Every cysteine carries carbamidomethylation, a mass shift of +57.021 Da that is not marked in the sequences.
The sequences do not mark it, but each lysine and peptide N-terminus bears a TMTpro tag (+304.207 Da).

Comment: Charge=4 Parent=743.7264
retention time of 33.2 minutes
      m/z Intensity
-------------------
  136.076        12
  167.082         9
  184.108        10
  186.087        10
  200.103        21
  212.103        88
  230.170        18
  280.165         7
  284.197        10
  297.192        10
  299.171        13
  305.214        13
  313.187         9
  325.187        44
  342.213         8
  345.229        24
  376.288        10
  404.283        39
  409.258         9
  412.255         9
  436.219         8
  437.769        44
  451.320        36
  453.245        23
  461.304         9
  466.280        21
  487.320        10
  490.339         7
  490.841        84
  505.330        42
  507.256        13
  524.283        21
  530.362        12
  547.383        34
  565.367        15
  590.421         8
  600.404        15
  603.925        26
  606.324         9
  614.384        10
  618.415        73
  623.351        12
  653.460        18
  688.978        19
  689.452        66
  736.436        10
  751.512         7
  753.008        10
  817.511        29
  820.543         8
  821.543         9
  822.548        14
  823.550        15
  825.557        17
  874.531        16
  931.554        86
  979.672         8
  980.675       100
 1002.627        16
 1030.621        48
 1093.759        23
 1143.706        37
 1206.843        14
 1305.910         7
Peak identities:
mz,ion
980.675,y3
212.103,int. PN
931.554,b7
490.841,y3(2+)
618.415,b3
689.452,b4
1030.621,b8
325.187,int. LPN
505.330,b2
404.283,b1
1143.706,b9
451.320,y1
547.383,y4(2+)
817.511,b5
603.925,y5(2+)
453.245,int. PNIQ
1093.759,y4
524.283,int. PNIQA
200.103,int. AQ
688.978,y7(2+)
653.460,y6(2+)
1002.627,a8
874.531,b6
600.404,b3-H2O
1206.843,y5
305.214,tag ion
299.171,int. QAV
530.362,int. PK
623.351,int. PNIQAV
184.108,int. PN-CO
487.320,b2-H2O
753.008,y8(2+)
284.197,int. AVL
376.288,a1
186.087,int. QG
313.187,int. IAQ
412.255,int. IQAV
590.421,a3
1305.910,y6
Peptide: VTIAQGGVLPNIQAVLLPKK
Assignment confidence: near certain
Molecular formula: C119[13C]21H242N28[15N]6O34; Precursor mass error: -0.5 ppm; Matched intensity: 78%; Bonds covered: 16 of 19; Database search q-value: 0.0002; Observed mass: 2970.876 Da

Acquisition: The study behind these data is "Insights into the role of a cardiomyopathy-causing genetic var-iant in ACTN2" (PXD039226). Sample organism: Mus musculus. Digestion was done with trypsin. Measured on Q Exactive HF.